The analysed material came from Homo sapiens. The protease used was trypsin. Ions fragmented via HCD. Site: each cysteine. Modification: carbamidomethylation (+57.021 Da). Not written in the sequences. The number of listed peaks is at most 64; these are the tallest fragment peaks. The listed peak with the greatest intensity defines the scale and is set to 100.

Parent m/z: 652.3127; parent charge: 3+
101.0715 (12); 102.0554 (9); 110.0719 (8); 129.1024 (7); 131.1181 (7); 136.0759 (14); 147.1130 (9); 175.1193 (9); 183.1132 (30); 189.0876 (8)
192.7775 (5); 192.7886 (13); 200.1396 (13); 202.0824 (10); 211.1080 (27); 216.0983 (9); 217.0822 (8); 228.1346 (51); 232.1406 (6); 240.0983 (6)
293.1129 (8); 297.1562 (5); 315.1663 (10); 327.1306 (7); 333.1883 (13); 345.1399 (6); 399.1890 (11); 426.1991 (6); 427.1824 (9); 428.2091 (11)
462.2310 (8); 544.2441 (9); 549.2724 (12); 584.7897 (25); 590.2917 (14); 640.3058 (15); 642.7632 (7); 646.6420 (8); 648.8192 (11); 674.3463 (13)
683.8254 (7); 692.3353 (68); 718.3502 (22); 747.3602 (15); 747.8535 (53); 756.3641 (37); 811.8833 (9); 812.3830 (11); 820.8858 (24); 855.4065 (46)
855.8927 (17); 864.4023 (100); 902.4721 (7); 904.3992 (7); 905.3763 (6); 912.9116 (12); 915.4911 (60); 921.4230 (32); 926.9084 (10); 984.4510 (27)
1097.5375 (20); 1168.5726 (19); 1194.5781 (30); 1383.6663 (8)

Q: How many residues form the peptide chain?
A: Length: 17 residues.

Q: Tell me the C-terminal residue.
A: Arginine, R.

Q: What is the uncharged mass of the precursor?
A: In daltons, 1953.916, from (m/z − 1.00728) × 3.

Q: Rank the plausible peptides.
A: LNSEQSQALQ(deam)HQQETGR, confident, 99%

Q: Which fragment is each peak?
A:
101.0715	Q immonium
102.0554	E immonium
110.0719	H immonium
175.1193	y1
189.0876	internal-SE-CO
200.1396	a2
202.0824	internal-NS
211.1080	b2-NH3
216.0983	internal-QS
217.0822	internal-SE
228.1346	b2
232.1406	y2
297.1562	b3-H2O
315.1663	b3
327.1306	internal-SEQ-H2O
333.1883	y3
345.1399	internal-SEQ
426.1991	b4-H2O
427.1824	b4-NH3
428.2091	y7++
462.2310	y4
549.2724	y9++
584.7897	y10++
590.2917	y5
640.3058	y11-NH3++
646.6420	parent-NH3+++
648.8192	y11++
683.8254	y12-NH3++
692.3353	y12++
718.3502	y6
747.3602	b13++
747.8535	y13-NH3++
756.3641	y13++
820.8858	y14++
855.4065	y7
855.8927	y15-NH3++
864.4023	y15++
912.9116	y16-NH3++
921.4230	y16++
984.4510	y8
1097.5375	y9
1168.5726	y10
1383.6663	y12

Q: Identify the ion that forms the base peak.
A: Peak m/z 864.4023 -> y15++: the last 15 residues (SEQSQALQHQQETGR), charge 2+.

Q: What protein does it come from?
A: Envoplakin (EVPL, Q92817), residues 69 to 85.

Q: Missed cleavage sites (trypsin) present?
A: No, none.